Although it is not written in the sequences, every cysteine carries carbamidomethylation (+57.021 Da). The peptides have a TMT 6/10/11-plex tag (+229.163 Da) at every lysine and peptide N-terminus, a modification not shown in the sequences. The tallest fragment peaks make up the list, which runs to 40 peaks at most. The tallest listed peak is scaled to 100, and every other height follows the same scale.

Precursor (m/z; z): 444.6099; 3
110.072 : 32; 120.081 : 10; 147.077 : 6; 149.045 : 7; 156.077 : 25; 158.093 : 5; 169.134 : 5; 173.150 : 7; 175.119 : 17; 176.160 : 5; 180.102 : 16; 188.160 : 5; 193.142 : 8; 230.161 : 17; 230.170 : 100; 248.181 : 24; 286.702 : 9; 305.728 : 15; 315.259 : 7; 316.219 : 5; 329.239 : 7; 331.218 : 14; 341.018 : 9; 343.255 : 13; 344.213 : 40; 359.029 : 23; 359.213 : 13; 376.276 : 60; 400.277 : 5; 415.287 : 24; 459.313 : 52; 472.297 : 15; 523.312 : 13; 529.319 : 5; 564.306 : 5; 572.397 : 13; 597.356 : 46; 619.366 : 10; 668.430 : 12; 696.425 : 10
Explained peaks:
376.276,y1
523.312,y2
344.213,b1
597.356,b4
696.425,b5
459.313,y2-CH4SO
572.397,y3-CH4SO
619.366,y3-NH3
316.219,a1
415.287,a2
668.430,a5
230.170,cleaved tag
Candidate sequences:
- NVPGVLM(ox)K (prob. 0.99)
Chemical formula: C54[13C]8H108N12[15N]2O15S; Intensity explained: 54%; Backbone bonds with an ion: 5 of 7; Neutral mass: 1330.808 Da; Order not fixed by the main ion series: V2-G4

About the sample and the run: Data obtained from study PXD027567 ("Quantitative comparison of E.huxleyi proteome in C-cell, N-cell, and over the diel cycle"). Species: Emiliania huxleyi. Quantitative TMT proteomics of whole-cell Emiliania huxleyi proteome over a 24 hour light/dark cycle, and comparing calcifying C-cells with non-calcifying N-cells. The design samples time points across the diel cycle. Protein digestion was performed with trypsin. Acquired on Q Exactive HF with HCD.